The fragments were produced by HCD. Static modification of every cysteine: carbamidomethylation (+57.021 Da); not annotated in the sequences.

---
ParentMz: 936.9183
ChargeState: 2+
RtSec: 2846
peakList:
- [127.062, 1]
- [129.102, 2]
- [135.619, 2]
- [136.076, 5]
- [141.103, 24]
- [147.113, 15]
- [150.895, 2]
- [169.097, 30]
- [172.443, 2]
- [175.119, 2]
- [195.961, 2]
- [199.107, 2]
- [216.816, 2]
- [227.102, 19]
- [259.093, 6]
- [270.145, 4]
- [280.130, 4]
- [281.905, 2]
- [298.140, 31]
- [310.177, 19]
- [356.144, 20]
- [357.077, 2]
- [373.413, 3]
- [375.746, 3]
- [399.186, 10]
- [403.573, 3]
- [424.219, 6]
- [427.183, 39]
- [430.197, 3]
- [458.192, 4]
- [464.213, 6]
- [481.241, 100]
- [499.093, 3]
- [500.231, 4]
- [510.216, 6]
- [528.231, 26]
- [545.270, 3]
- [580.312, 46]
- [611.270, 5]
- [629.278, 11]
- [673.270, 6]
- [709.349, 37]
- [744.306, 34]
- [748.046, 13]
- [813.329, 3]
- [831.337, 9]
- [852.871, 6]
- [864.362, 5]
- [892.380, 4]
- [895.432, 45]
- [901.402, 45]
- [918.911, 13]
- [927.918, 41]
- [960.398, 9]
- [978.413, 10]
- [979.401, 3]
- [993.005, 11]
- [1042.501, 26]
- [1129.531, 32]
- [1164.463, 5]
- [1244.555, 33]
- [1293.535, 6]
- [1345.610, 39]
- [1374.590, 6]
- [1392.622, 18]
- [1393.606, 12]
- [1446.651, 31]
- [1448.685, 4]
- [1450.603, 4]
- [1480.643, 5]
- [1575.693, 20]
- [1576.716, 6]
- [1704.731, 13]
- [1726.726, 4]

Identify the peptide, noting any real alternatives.
APEETTDSFWEVGNYK 99%

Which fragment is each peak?
147.113 y1 +K, 310.177 y2 +Y, 424.219 y3 +N, 481.241 y4 +G, 580.312 y5 +V, 709.349 y6 +E, 895.432 y7 +W, 1042.501 y8 +F, 1129.531 y9 +S, 1244.555 y10 +D, 1345.610 y11 +T, 1446.651 y12 +T, 1575.693 y13 +E, 1704.731 y14 +E, 852.871 y14++, 901.402 y15++ +P, 169.097 b2 +AP, 298.140 b3 +E, 427.183 b4 +E, 528.231 b5 +T, 629.278 b6 +T, 744.306 b7 +D, 831.337 b8 +S, 978.413 b9 +F, 1293.535 b11 +WE, 1726.726 b15, 129.102 y1-H2O, 464.213 y4-NH3, 280.130 b3-H2O, 510.216 b5-H2O, 611.270 b6-H2O, 813.329 b8-H2O, 960.398 b9-H2O, 1374.590 b12-H2O, 141.103 a2, 270.145 a3, 399.186 a4, 927.918 parent-H2O++, 199.107 int PE-CO, 227.102 int PE, 259.093 int EE, 356.144 int PEE, 673.270 int PEETTD, 136.076 Y immonium

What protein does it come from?
Protein kinase C and casein kinase substrate in neurons protein 1 (PACSIN1, Q9BY11), residues 11 to 26.